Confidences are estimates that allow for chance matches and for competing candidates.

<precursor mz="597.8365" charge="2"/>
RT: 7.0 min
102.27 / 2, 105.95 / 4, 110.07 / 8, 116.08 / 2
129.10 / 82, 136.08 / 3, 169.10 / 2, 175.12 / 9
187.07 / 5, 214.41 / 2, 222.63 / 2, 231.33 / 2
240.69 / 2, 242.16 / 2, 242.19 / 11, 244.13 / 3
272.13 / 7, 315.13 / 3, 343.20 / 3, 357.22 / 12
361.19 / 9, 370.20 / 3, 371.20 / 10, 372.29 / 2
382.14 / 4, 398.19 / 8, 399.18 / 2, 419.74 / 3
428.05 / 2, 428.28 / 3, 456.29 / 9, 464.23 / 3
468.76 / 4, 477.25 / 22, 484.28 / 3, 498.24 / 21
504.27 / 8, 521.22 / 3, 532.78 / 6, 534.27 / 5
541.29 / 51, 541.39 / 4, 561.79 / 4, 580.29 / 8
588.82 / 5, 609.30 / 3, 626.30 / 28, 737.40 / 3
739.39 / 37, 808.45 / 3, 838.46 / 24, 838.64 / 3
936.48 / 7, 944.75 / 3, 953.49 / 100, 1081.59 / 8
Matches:
1. IKDVLQHGER (almost certain)
Formula: C51H87N17O16; Calculated mass: 1193.6517 Da; Precursor mass error: +5.7 ppm; Explained intensity: 65%; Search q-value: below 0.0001; Protein: DNA helicase-like protein (DEACI_0032, A0A8S0WR66); Residues: 946-955; Measured neutral mass: 1193.658 Da; Order not shown by the fragments: G8-E9
Marked peaks: y1 175.12; y3 361.19; y4 498.24; y5 626.30; y6 739.39; y6++ 370.20; y7 838.46; y7++ 419.74; y8 953.49; y8++ 477.25; y9 1081.59; y9++ 541.29; b2 242.19; b3 357.22; b4 456.29; y9-NH3++ 532.78; p-H2O++ 588.82; int. GE 187.07; int. KD 244.13; int. KDV 343.20; imm. H 110.07

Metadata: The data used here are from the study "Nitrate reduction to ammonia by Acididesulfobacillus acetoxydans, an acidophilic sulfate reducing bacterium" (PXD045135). Organism: Acididesulfobacillus acetoxydans. Experimental condition: strain: DSM 29876; material: cells; medium: anoxic basal medium with glycerol and yeast extract; time: mid-exponential phase; treatment: nitrate as electron acceptor (20 mM nitrate). Protease for the digest: trypsin. The spectra come from Orbitrap Exploris 480, and fragmentation was by HCD.